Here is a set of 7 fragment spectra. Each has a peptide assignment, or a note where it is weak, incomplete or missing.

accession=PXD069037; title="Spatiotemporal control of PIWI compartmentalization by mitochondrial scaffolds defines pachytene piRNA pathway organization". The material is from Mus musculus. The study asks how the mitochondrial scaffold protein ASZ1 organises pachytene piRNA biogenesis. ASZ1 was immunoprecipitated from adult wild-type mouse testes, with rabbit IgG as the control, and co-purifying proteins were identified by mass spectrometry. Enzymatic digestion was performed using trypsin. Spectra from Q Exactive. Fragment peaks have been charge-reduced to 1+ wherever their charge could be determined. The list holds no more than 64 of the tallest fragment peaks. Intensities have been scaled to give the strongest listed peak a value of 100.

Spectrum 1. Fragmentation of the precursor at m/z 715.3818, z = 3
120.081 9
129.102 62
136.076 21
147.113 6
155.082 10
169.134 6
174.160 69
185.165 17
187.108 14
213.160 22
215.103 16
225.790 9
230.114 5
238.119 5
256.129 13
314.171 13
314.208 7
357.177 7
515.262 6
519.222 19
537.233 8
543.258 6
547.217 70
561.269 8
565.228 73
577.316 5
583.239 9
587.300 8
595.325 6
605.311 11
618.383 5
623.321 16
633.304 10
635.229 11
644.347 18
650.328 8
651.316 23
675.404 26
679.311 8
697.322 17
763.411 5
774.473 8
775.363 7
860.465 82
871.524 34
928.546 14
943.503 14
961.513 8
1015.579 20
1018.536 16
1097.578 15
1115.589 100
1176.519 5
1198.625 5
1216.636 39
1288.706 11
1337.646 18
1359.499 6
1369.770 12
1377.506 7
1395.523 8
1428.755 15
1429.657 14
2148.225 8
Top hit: DVVMTQTPASVSGPVGGTVTIK 40%; or anything else 60%
Peak annotations:
129.102  y1-H2O+
871.524  y9+
675.404  y7+
1015.579  y11+
215.103  b2+
928.546  y10+
187.108  a2+
314.171  b3+
1369.770  y15+
774.473  y8+
775.363  b7+
147.113  y1+
618.383  y6+

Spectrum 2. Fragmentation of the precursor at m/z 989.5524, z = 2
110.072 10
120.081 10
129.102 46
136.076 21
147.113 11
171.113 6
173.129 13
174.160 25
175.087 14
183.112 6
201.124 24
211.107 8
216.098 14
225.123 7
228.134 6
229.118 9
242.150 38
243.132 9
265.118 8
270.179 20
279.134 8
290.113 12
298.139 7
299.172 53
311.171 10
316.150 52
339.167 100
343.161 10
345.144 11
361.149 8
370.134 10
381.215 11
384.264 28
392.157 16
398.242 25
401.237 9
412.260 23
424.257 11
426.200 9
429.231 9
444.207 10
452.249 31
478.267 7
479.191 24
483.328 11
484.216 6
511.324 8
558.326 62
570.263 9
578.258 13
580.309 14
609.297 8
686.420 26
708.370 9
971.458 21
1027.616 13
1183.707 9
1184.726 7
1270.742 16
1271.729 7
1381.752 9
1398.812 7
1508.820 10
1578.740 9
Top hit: Q(+0.98)VQLQQPGAELVKPGASVK 85%; or anything else 15%
Peak annotations:
339.167  b3-H2O+
558.326  y6+
129.102  y1-H2O+
452.249  b4-H2O+
686.420  y7+
201.124  a2+
216.098  internal GAS
580.309  b5-H2O+
1027.616  y10+
147.113  y1+
229.118  b2+
708.370  b6-H2O+
211.107  b2-H2O+

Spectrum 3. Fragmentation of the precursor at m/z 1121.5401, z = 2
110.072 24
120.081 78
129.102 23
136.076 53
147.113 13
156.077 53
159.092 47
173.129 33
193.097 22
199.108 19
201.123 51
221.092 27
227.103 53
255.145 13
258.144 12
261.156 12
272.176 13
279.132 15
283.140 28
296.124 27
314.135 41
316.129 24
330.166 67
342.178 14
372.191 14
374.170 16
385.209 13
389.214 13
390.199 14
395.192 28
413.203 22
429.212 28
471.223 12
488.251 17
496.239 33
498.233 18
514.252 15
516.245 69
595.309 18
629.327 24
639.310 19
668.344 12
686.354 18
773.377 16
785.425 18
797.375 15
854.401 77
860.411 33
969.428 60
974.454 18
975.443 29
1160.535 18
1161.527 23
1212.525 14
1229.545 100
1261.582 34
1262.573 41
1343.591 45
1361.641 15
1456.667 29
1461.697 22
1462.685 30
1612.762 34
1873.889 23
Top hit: SLEWIGVINPYN(+0.98)GGTSYNQK at M+1 90%
Peak annotations:
1229.545  y11+
854.401  y8+
516.245  b4+
330.166  b3+
969.428  y9+
136.076  imm Y
201.123  b2+
159.092  imm W
1343.591  y12+
1612.762  y15+
173.129  a2+
1456.667  y13+
429.212  internal LEW
629.327  b5+
316.129  internal EW
129.102  y1-H2O+
639.310  y5+
785.425  b7+
498.233  b4-H2O+
686.354  b6+
488.251  a4+
797.375  y7+
372.191  y3-NH3+
1212.525  y11-NH3+
147.113  y1+
389.214  y3+
258.144  y2-NH3+
668.344  b6-H2O+

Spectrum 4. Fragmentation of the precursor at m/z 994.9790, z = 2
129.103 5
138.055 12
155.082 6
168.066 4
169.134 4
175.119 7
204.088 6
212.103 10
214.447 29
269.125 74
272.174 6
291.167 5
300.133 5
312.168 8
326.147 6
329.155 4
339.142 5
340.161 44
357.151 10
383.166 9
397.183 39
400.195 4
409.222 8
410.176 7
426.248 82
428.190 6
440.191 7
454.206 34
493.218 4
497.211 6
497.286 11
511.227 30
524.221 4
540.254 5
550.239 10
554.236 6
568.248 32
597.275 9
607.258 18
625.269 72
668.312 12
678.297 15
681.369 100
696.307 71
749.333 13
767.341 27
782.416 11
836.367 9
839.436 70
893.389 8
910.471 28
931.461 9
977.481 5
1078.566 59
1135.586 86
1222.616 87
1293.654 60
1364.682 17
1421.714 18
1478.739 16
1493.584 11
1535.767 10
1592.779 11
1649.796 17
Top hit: (+26.02)-AGGGAGGGGGAASGPAAGTPSAPGPR 90%
Peak annotations:
681.369  y7+
1222.616  y14+
1135.586  y13+
426.248  y4+
269.125  b4+
625.269  b10+
696.307  b11+
839.436  y9+
1293.654  y15+
1078.566  y12+
340.161  b5+
397.183  b6+
454.206  b7+
568.248  b9+
511.227  b8+
910.471  y10+
767.341  b12+
607.258  b10-H2O+
1421.714  y17+
1364.682  y16+
1649.796  y21+
1478.739  y18+
678.297  b11-H2O+
749.333  b12-H2O+
668.312  a11+
497.286  y5+
782.416  y8+
1592.779  y20+
1535.767  y19+
550.239  b9-H2O+
212.103  b3+
836.367  b13-H2O+
597.275  a10+
893.389  b14-H2O+
312.168  y3-NH3+
409.222  y4-NH3+
175.119  y1+
155.082  b2+
272.174  y2+
540.254  a9+
493.218  b8-H2O+

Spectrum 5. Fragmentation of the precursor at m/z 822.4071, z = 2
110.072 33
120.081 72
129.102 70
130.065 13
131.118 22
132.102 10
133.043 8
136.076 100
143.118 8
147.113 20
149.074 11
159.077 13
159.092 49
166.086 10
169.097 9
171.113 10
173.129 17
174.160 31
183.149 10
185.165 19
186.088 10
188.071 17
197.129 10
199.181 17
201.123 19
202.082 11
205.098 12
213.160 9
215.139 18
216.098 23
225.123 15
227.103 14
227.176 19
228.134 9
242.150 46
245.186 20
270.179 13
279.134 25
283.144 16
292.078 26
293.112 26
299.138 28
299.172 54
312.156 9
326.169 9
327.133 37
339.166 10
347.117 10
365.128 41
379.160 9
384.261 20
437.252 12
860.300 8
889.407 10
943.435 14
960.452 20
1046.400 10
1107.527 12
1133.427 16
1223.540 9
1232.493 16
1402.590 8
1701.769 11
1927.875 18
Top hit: FNKEQQNAFYEIL 80%; or anything else 20%
Peak annotations:
136.076  imm Y
120.081  imm F
245.186  y2+
960.452  b8+
227.176  y2-H2O+
943.435  b8-NH3+
1107.527  b9+
889.407  b7+
132.102  y1+

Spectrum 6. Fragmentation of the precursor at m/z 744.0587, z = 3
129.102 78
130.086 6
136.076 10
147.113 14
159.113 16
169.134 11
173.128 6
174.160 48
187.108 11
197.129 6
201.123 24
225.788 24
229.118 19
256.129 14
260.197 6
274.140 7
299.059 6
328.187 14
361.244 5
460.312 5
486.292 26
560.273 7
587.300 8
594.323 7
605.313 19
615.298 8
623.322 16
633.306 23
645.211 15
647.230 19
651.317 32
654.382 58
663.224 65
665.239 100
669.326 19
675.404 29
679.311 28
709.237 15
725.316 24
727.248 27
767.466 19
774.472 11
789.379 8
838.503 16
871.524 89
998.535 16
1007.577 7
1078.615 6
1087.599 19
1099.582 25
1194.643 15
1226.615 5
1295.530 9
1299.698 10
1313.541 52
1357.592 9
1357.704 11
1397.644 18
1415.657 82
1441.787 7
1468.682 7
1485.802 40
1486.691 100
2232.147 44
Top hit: DIVMTQTPASVSEPVGGTVTIK 99%
Peak annotations:
871.524  y9+
129.102  y1-H2O+
675.404  y7+
201.123  a2+
229.118  b2+
1087.599  y11+
147.113  y1+
328.187  b3+
774.472  y8+
789.379  b7+
1441.787  y15+
560.273  b5+
130.086  y1-NH3+
260.197  y2+
460.312  y4+
361.244  y3+

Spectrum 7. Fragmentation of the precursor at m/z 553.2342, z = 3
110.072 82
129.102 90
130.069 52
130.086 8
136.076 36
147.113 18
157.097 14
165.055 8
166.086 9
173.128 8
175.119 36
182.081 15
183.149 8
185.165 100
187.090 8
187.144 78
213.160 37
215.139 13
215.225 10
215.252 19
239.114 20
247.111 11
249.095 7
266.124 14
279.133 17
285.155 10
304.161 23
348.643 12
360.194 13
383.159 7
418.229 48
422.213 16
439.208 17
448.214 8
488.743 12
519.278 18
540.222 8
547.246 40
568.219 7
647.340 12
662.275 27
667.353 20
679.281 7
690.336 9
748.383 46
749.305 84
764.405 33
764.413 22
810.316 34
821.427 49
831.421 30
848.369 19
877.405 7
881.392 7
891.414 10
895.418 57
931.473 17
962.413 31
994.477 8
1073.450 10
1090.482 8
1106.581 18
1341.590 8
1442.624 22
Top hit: (+26.02)-MGDTHQNVSDNEER 80%; or anything else 20%
Peak annotations:
749.305  y6+
110.072  imm H
130.069  a1+
547.246  y4+
175.119  y1+
810.316  b7+
962.413  y8+
662.275  y5+
304.161  y2+
848.369  y7+
348.643  b6++
1073.450  y9-NH3+
540.222  a5+
1090.482  y9+
187.090  a2+
568.219  b5+